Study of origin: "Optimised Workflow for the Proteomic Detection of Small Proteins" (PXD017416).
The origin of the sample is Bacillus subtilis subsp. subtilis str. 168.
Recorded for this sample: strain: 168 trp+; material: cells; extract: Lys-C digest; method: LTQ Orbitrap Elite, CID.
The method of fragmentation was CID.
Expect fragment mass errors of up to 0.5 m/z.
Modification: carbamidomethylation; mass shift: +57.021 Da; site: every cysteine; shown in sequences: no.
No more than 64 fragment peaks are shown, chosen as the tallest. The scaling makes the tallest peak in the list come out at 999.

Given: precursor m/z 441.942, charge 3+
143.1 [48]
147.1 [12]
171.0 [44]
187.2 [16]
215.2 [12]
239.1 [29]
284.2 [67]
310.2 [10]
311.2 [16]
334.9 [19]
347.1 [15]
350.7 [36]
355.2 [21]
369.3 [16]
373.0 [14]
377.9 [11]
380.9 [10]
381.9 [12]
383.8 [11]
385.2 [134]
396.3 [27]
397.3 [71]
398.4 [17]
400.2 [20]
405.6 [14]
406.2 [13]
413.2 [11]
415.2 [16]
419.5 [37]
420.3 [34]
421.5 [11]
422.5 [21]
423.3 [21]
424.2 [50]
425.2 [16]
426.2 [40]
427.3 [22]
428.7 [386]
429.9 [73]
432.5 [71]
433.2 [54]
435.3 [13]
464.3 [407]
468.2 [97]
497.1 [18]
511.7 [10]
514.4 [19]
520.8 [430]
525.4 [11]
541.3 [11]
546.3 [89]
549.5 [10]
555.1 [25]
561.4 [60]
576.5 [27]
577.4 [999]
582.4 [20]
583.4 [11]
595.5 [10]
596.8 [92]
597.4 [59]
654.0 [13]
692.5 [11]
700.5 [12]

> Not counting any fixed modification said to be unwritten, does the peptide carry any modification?
None to report.

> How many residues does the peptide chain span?
Number of residues: 14.

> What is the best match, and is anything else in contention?
GILLAGVPGVSRGK
Match probability: 0.99

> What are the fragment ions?
546.3: y5+, 350.7: y7++ +PG, 428.7: y9++ +GV, 464.3: y10++ +A, 520.8: y11++ +L, 577.4: y12++ +L, 385.2: y12+++, 171.0: b2+ +GI, 284.2: b3+ +L, 397.3: b4+ +L, 468.2: b5+ +A, 143.1: a2+, 398.4: b4+ 13C